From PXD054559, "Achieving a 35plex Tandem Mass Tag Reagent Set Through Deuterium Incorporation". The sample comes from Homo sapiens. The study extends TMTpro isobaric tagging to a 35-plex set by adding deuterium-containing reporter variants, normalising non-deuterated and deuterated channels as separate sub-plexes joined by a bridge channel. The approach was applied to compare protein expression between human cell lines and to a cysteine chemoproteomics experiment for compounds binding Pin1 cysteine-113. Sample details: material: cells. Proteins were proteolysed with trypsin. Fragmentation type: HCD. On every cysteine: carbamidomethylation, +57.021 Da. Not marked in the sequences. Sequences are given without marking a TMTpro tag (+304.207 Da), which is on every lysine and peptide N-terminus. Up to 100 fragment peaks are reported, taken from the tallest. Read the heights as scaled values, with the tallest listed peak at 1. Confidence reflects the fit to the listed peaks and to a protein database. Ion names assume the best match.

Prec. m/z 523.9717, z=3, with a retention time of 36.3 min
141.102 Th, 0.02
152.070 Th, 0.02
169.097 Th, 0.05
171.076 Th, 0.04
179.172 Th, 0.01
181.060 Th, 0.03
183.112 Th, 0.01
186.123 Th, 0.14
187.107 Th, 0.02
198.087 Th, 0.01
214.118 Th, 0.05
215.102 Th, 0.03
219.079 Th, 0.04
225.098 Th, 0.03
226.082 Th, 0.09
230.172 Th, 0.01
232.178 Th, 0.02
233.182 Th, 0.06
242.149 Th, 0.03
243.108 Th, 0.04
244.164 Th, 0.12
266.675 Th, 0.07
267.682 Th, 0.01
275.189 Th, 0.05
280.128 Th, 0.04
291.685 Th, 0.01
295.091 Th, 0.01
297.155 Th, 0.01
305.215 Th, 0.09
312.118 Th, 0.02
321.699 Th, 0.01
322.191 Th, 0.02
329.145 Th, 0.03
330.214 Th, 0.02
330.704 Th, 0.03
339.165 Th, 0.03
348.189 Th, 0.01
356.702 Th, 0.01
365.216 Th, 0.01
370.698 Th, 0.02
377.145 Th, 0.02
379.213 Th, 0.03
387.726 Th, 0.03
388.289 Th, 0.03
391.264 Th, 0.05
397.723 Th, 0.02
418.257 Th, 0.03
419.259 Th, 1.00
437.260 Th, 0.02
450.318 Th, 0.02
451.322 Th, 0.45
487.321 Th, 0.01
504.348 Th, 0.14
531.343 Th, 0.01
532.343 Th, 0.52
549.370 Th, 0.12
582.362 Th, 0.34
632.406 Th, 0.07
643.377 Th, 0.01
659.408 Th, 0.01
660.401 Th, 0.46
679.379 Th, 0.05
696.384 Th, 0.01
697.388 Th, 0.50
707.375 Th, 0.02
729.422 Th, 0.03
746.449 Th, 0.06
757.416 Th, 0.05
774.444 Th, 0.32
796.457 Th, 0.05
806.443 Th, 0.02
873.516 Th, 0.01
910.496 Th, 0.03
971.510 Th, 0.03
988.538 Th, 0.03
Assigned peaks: 186.123 = int NV-CO; 187.107 = int VD-CO; 214.118 = int NV; 215.102 = int VD; 242.149 = int LQ; 243.108 = int QN; 291.685 = y2++; 305.215 = intact tag; 329.145 = int NVD; 391.264 = a1; 419.259 = b1; 451.322 = y1; 504.348 = a2; 532.343 = b2; 582.362 = y2; 632.406 = a3; 643.377 = b3-NH3; 660.401 = b3; 679.379 = y3-H2O; 697.388 = y3; 746.449 = a4; 757.416 = b4-NH3; 774.444 = b4; 796.457 = y4; 873.516 = b5; 910.496 = y5; 971.510 = b6-NH3; 988.538 = b6
Call: NLQNVDMK
Est. probability: 0.90
Close rivals: none close
Mods: only the fixed ones
Formula: C55[13C]14H118N14[15N]4O20S
Precursor error: +5.8 ppm
Intensity explained: 77%
Cleavages seen: 7 of 7
Protein: CD44 antigen (CD44, P16070)
Residues: 732-739
Measured neutral mass: 1568.893 Da